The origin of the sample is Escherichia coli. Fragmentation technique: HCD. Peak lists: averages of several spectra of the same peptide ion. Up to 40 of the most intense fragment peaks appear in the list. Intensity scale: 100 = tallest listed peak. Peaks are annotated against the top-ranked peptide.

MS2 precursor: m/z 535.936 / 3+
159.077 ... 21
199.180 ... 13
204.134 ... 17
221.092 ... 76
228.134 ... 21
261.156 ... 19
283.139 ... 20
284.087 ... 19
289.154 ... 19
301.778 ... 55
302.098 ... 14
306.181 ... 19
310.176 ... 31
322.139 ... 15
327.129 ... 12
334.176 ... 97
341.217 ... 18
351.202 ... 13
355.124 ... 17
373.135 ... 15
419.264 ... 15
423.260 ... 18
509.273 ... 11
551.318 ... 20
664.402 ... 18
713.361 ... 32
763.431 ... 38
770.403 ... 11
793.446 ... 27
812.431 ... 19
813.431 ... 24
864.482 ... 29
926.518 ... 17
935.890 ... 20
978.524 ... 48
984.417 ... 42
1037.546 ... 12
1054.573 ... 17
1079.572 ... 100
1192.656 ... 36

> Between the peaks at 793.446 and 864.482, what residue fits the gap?
The difference is 71.036, which corresponds to alanine (A), residue mass 71.037.

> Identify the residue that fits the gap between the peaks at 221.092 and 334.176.
The spacing of 113.084 matches leucine or isoleucine (L/I), whose residue mass is 113.084.

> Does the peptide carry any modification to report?
Yes, as follows: phosphorylation on T5.

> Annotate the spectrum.
y2+ +YK = 310.176 | y3+ +I = 423.260 | y4+ +Q = 551.318 | y5+ +L = 664.402 | y6+ +E = 793.446 | y7+ +A = 864.482 | y8+ +N = 978.524 | b2+ +YG = 221.092 | b3+ +L = 334.176 | y12-NH3++ = 713.361 | a3+ = 306.181

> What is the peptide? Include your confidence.
YGLLT[Phospho]NAELQIYK (99%)

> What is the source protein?
Argininosuccinate synthase (argG, P0A6E4), residues 143 to 155.

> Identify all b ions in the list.
b2 and b3.

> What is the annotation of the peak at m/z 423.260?
m/z 423.260 is assigned as y3+, that is, the last 3 residues (IYK), charge 1+.

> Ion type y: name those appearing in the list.
y2, y3, y4, y5, y6, y7 and y8.